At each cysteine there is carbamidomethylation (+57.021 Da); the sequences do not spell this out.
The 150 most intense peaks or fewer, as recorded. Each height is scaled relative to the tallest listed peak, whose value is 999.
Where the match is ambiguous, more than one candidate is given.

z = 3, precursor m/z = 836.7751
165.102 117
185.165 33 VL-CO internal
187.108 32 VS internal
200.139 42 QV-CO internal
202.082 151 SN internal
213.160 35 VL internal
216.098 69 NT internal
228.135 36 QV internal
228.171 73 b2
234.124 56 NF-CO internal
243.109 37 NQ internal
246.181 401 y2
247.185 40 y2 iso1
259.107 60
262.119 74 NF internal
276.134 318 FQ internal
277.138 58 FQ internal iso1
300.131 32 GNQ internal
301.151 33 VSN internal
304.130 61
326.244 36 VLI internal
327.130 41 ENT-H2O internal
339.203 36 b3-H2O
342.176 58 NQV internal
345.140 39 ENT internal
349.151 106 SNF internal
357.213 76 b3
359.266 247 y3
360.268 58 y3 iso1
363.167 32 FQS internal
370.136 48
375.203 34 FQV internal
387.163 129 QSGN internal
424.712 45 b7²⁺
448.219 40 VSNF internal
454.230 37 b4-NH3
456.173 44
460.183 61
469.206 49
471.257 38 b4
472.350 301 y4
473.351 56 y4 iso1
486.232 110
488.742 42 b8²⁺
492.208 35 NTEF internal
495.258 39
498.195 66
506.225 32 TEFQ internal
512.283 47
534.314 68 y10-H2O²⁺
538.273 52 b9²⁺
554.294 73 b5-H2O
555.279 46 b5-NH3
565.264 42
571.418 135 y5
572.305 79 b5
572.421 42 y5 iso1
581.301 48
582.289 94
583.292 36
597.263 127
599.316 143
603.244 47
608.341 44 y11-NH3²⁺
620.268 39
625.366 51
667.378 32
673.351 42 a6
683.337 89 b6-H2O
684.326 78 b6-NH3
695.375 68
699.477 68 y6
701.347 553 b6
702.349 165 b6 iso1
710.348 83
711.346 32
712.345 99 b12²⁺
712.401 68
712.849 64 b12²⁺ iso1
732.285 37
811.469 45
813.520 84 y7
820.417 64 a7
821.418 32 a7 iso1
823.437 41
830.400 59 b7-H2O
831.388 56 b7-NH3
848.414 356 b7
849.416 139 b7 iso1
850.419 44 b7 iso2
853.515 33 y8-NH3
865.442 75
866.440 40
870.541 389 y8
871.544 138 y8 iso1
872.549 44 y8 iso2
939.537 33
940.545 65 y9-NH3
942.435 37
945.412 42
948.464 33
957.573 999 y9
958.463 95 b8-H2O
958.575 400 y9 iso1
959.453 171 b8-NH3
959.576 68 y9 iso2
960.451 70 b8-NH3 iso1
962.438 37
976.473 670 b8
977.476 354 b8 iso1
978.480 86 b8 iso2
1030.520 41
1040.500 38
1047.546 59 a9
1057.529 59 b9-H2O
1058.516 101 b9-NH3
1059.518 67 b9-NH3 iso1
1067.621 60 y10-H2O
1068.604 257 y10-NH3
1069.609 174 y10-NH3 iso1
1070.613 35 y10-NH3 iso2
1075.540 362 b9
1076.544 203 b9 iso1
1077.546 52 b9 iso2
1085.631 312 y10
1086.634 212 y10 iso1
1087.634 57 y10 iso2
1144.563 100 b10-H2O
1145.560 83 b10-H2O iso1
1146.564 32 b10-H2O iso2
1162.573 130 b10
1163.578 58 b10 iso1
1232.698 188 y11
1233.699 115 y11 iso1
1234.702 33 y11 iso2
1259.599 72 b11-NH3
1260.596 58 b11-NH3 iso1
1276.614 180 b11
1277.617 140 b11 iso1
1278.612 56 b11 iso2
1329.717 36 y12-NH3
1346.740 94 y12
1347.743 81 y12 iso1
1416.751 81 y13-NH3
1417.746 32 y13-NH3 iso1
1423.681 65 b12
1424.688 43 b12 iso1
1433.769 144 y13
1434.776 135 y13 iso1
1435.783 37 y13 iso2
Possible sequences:
#1 KVENTEFQVSNFQSGNQVLIVK (prob. 0.99)
Mass error: +0.6 ppm; Matched intensity: 86%; Bonds covered: 19 of 21; Protein match: T9SS sorting signal type C domain-containing protein (Fjoh_0803, A5FLT3); Position in protein: 1077-1098; Species: Flavobacterium johnsoniae

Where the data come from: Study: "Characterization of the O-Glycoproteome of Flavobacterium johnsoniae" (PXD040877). Organism of origin: Flavobacterium johnsoniae UW101. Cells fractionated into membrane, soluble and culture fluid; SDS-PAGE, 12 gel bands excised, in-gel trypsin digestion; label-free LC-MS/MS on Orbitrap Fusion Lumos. Sample conditions: strain: UW101; extract: SDS-PAGE gel bands, trypsin digest. Digestion of the proteins employed trypsin. Tandem mass spectra were obtained on Orbitrap Fusion Lumos.